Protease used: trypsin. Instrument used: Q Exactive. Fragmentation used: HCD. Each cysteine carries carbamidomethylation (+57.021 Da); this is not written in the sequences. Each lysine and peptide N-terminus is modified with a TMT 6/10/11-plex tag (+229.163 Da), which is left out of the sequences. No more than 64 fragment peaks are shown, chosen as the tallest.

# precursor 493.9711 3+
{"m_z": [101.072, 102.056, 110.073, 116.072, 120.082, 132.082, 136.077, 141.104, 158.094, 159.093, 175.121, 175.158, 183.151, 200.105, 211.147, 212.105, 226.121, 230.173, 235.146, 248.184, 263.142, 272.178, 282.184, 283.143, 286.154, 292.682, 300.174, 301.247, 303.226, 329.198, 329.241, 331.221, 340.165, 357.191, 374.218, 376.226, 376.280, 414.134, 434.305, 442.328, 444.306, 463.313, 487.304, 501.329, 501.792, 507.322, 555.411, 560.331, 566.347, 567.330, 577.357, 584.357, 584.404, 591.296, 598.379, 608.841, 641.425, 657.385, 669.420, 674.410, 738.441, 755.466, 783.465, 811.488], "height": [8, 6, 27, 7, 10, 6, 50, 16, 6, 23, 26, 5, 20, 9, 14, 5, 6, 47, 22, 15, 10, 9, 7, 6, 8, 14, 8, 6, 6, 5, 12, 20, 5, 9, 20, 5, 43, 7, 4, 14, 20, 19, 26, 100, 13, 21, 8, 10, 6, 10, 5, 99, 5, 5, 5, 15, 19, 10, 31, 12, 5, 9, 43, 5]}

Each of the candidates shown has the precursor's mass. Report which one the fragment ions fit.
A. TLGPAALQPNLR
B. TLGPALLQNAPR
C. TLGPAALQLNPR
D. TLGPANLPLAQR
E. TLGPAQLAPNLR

Answer: D
For the b and y ions, the match counts are 7 for A, 7 for B, 7 for C, 12 for D and 7 for E.

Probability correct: 99%
Matched peaks:
175.121  y1
374.218  y3
487.304  y4
584.357  y5
292.682  y5^2
811.488  y7
331.221  b1
444.306  b2
501.329  b3
598.379  b4
669.420  b5
783.465  b6
158.094  y1-NH3
286.154  y2-NH3
357.191  y3-NH3
567.330  y5-NH3
303.226  a1
641.425  a5
755.466  a6
183.151  LP-CO internal
200.105  AQ internal
211.147  LP internal
226.121  GPA internal
282.184  PLA internal
283.143  PAN internal
340.165  GPAN internal
101.072  imm. Q
230.173  tag ion